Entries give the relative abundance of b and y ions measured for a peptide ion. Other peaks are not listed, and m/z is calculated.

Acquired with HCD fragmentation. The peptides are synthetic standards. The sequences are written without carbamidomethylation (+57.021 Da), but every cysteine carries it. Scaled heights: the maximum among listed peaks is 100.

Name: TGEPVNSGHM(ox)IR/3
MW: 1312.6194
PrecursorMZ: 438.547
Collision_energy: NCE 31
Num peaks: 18
159.076 100 b2
175.119 13 y1
286.652 6 y4 2+
288.119 19 b3
288.203 8 y2
315.163 5 y5 2+
358.679 13 y6 2+
415.701 33 y7 2+
435.238 12 y3
465.235 24 y8 2+
513.761 55 y9 2+
572.297 11 y4
606.793 2 y11 2+
629.319 23 y5
716.351 27 y6
830.394 63 y7
929.462 14 y8
1026.515 3 y9

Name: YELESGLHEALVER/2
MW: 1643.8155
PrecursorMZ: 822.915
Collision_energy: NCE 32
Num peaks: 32
175.119 22 y1
293.113 100 b2
304.162 12 y2
403.230 13 y3
406.197 21 b3
427.230 20 y7 2+
483.772 4 y8 2+
512.283 8 y9 2+
516.314 11 y4
535.240 6 b4
555.799 36 y10 2+
587.351 34 y5
620.320 17 y11 2+
622.272 1 b5
676.862 52 y12 2+
679.293 4 b6
716.394 43 y6
741.383 16 y13 2+
792.377 3 b7
853.453 69 y7
929.436 7 b8
966.537 15 y8
1023.558 38 y9
1058.479 6 b9
1110.590 68 y10
1129.516 6 b10
1239.633 38 y11
1242.600 4 b11
1341.668 3 b12
1352.717 25 y12
1470.711 2 b13
1481.759 2 y13

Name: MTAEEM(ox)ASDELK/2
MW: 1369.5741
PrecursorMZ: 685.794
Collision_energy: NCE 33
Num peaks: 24
147.113 54 y1
233.095 100 b2
260.197 56 y2
304.133 22 b3
389.239 31 y3
405.189 18 y7 2+
433.175 18 b4
469.710 9 y8 2+
504.266 31 y4
534.232 8 y9 2+
562.218 6 b5
569.750 10 y10 2+
591.298 74 y5
620.274 10 y11 2+
662.336 86 y6
709.253 3 b6
780.290 2 b7
809.371 65 y7
938.414 81 y8
982.349 2 b9
1067.456 63 y9
1111.392 2 b10
1138.493 95 y10
1239.541 30 y11

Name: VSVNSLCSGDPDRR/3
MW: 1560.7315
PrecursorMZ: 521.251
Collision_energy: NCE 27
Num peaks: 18
166.114 3 y2 2+
175.119 2 y1
187.108 18 b2
272.154 7 y4 2+
286.176 1 b3
331.220 9 y2
358.178 1 y6 2+
400.219 1 b4
401.694 1 y7 2+
481.709 8 y8 2+
538.251 9 y9 2+
543.300 16 y4
581.767 23 y10 2+
638.789 72 y11 2+
688.323 72 y12 2+
731.839 100 y13 2+
802.380 1 y7
962.411 1 y8

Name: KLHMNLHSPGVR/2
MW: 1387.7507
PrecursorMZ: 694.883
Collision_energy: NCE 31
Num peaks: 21
175.119 20 y1
242.186 3 b2
379.245 12 b3
428.262 20 y4
505.764 7 y9 2+
510.286 8 b4
515.294 22 y5
574.293 100 y10 2+
624.329 4 b5
630.835 24 y11 2+
652.353 28 y6
737.413 6 b6
765.437 11 y7
874.472 7 b7
879.480 37 y8
961.504 7 b8
1010.520 38 y9
1115.578 2 b10
1147.579 11 y10
1214.646 3 b11
1260.663 4 y11

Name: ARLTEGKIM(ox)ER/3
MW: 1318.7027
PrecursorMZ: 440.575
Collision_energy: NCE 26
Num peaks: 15
175.119 40 y1
282.644 23 y4 2+
304.162 12 y2
346.692 9 y5 2+
375.202 66 y6 2+
378.722 7 b7 2+
442.277 12 b4
451.197 50 y3
490.247 7 y8 2+
546.790 11 y9 2+
564.281 53 y4
571.320 100 b5
573.303 21 b10 2+
628.341 65 b6
756.436 45 b7

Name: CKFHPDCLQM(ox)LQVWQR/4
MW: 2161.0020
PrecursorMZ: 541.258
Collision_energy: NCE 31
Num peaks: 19
175.119 16 y1
245.132 7 y3 2+
303.178 11 y2
396.176 15 b9 3+
445.188 36 b10 3+
473.189 22 b7 2+
489.257 68 y3
529.731 45 b8 2+
573.260 14 b4
588.325 100 y4
593.760 77 b9 2+
667.278 56 b10 2+
716.384 59 y5
723.820 10 b11 2+
787.849 8 b12 2+
829.468 14 y6
837.383 7 b13 2+
1058.455 3 b8
1186.513 3 b9

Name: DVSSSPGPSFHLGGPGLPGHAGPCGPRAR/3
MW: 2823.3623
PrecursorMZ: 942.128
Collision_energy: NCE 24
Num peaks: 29
175.119 1 y1
215.103 2 b2
302.135 1 b3
389.167 1 b4
435.722 1 y8 2+
471.240 1 y9 2+
476.199 1 b5
539.770 1 y10 2+
568.281 1 y11 2+
616.807 2 y12 2+
630.273 1 b7
750.386 1 y15 2+
778.897 1 y16 2+
807.408 2 y17 2+
813.415 1 y7
863.950 1 y18 2+
870.436 1 y8
932.479 1 y19 2+
942.455 100 b20 2+
1006.013 1 y20 2+
1049.529 1 y21 2+
1098.056 1 y22 2+
1126.566 1 y23 2+
1175.093 7 y24 2+
1211.569 1 b12
1218.609 1 y25 2+
1262.125 1 y26 2+
1305.641 1 y27 2+
1592.770 1 b17

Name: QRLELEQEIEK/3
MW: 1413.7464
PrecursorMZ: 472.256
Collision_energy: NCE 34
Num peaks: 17
147.113 22 y1
264.150 9 b4 2+
276.155 26 y2
285.167 10 b2
320.692 2 b5 2+
385.214 2 b6 2+
389.239 17 y3
398.251 7 b3
518.282 18 y4
527.294 100 b4
640.378 37 b5
646.341 23 y5
769.420 19 b6
775.383 19 y6
888.467 4 y7
897.479 1 b7
1026.521 2 b8

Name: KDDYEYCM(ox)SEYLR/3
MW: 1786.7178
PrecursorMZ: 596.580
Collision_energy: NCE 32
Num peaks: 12
175.119 29 y1
244.129 10 b2
288.203 14 y2
359.156 9 b3
407.692 2 y6 2+
451.266 57 y3
487.707 11 y7 2+
522.219 14 b4
569.239 3 y8 2+
580.309 41 y4
651.262 64 b5
667.341 100 y5

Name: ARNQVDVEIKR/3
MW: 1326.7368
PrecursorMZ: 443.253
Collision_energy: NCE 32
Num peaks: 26
171.598 1 b3 2+
175.119 35 y1
208.653 6 y3 2+
228.146 6 b2
235.627 12 b4 2+
273.174 3 y4 2+
285.161 4 b5 2+
303.214 22 y2
322.708 19 y5 2+
342.188 15 b3
342.675 9 b6 2+
380.222 4 y6 2+
392.209 1 b7 2+
416.298 58 y3
429.756 1 y7 2+
470.247 98 b4
545.341 86 y4
550.807 1 y9 2+
569.315 13 b5
628.857 1 y10 2+
644.409 40 y5
684.342 100 b6
759.436 57 y6
783.411 10 b7
858.504 3 y7
912.453 8 b8

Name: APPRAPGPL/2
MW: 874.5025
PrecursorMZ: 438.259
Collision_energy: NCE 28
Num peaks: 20
132.102 1 y1
169.097 15 b2
229.155 6 y2
247.148 1 b5 2+
266.150 1 b3
286.176 1 y3
295.674 1 b6 2+
324.185 1 b7 2+
354.214 2 y7 2+
372.711 3 b8 2+
383.229 2 y4
402.740 45 y8 2+
422.251 1 b4
454.266 1 y5
493.288 2 b5
590.341 1 b6
610.367 2 y6
647.362 10 b7
707.420 100 y7
804.473 4 y8

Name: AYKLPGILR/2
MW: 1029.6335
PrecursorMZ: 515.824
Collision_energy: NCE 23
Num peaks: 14
175.119 2 y1
235.108 6 b2
278.184 1 y5 2+
288.203 1 y2
363.203 13 b3
398.774 37 y7 2+
476.287 48 b4
480.305 7 y8 2+
555.361 100 y5
573.340 1 b5
668.445 38 y6
743.445 1 b7
796.540 16 y7
856.529 1 b8

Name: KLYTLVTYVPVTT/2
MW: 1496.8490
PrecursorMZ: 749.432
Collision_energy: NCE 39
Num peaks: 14
120.066 36 y1
221.113 100 y2
242.186 6 b2
320.182 4 y3
405.250 17 b3
410.252 3 b7 2+
417.234 43 y4
506.297 15 b4
516.303 4 y5
619.381 25 b5
718.450 26 b6
819.497 29 b7
982.561 32 b8
1081.629 14 b9